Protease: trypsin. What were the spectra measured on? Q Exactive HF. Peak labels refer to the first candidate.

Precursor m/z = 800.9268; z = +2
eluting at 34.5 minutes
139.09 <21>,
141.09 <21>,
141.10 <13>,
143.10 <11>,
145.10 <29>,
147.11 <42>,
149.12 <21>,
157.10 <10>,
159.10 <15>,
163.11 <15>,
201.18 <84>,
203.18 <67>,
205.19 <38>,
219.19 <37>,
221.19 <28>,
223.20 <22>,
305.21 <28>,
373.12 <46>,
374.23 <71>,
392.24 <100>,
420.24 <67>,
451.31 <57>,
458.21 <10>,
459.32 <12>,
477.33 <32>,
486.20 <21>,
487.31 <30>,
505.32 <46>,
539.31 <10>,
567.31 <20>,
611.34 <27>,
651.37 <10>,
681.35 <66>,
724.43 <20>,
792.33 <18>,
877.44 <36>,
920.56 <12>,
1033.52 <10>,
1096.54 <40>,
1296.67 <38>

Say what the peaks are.
451.31 (y1), 611.34 (y2), 724.43 (y3), 420.24 (y4^2), 1096.54 (y6), 392.24 (b1), 505.32 (b2), 877.44 (b5), 487.31 (b2-H2O), 477.33 (a2), 373.12 (internal-PC(cam)D), 305.21 (tag ion)

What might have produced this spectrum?
(itraq8)-SLPC(cam)DIC(cam)K(itraq8) - highly likely, 90%

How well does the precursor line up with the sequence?
Computed m/z 800.9360, giving -11.5 ppm error.

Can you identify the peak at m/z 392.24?
m/z 392.24 is labelled b1, which refers to the first residue (S), charge 1+.

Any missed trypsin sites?
No, none.

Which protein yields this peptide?
Prosaposin (A0A8C2R3D0), residues 188 to 195; it is shared, with other genes numbering 4.